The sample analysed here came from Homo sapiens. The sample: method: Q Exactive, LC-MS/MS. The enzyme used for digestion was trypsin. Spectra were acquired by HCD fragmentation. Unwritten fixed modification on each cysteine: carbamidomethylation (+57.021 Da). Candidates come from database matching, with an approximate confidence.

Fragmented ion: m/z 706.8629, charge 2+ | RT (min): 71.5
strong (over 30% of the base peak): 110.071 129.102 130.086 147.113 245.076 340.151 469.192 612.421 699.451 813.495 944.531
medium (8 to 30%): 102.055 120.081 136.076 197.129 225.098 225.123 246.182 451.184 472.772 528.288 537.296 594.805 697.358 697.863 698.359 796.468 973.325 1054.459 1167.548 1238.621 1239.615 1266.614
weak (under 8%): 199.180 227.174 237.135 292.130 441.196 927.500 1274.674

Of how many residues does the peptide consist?
Residue count: 12.

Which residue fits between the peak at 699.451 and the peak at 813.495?
Observed difference: 114.044. Matching residue: asparagine (N). Residue mass: 114.043.

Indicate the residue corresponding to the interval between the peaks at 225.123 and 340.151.
The interval measures 115.028 and matches aspartate (D), residue mass 115.027.

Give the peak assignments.
y1+ +K at 147.113, y2+ +V at 246.182, y5+ +PRI at 612.421, y6+ +S at 699.451, y7+ +N at 813.495, y8+ +M at 944.531, y8++ at 472.772, y9++ +E at 537.296, y10++ +D at 594.805, b2+ +(pyro)-QL at 225.123, b3+ +D at 340.151, b4+ +E at 469.192, b9+ at 1054.459, b10+ +I at 1167.548, b11+ +V at 1266.614, y1-H2O+ at 129.102, y1-NH3+ at 130.086, y7-NH3+ at 796.468, y8-NH3+ at 927.500, y9-H2O++ at 528.288, b4-H2O+ at 451.184, a2+ at 197.129, a4+ at 441.196, a11+ at 1238.621, prec-H2O++ at 697.863, internal-DE at 245.076, Imm-E at 102.055, a11+ isotope at 1239.615

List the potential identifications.
1. (pyro)-QLDEMNSPRIVK | very high

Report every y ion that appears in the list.
y1, y2, y5, y6, y7, y8, y9 and y10.

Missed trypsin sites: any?
1, located after R9.

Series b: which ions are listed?
b2, b3, b4, b9, b10 and b11.